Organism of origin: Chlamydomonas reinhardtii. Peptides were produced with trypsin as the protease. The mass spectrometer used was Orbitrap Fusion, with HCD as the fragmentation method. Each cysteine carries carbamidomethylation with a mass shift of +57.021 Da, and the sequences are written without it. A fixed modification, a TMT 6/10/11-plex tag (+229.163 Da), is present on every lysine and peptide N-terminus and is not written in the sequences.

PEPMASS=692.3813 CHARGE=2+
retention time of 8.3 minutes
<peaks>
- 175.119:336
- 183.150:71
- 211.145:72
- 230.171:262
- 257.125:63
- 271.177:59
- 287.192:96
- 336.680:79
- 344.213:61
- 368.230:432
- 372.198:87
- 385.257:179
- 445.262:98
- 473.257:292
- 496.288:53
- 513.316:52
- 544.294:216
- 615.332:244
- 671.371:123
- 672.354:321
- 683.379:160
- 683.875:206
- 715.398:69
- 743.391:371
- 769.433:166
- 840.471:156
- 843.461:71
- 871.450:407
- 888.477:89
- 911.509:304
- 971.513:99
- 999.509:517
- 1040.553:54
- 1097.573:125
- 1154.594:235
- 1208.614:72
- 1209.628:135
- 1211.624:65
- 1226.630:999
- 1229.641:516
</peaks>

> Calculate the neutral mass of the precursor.
From (m/z − 1.00728) × 2 we get 1382.748 Da.

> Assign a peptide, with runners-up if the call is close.
GGEAAGAQQPLR
Match probability: 0.99

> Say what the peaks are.
175.12 [y1+ +R] | 385.26 [y3+ +PL] | 513.32 [y4+ +Q] | 769.43 [y7+ +GAQ] | 840.47 [y8+ +A] | 911.51 [y9+ +A] | 1040.55 [y10+ +E] | 1097.57 [y11+ +G] | 287.19 [b1+ +G] | 344.21 [b2+ +G] | 473.26 [b3+ +E] | 544.29 [b4+ +A] | 615.33 [b5+ +A] | 672.35 [b6+ +G] | 743.39 [b7+ +A] | 871.45 [b8+ +Q] | 999.51 [b9+ +Q] | 271.18 [y2-NH3+] | 368.23 [y3-NH3+] | 496.29 [y4-NH3+] | 445.26 [a3+] | 715.40 [a7+] | 971.51 [a9+] | 683.38 [parent-H2O++] | 683.88 [parent-NH3++] | 183.15 [internal PL-CO] | 211.15 [internal PL] | 257.13 [internal QQ] | 230.17 [cleaved tag]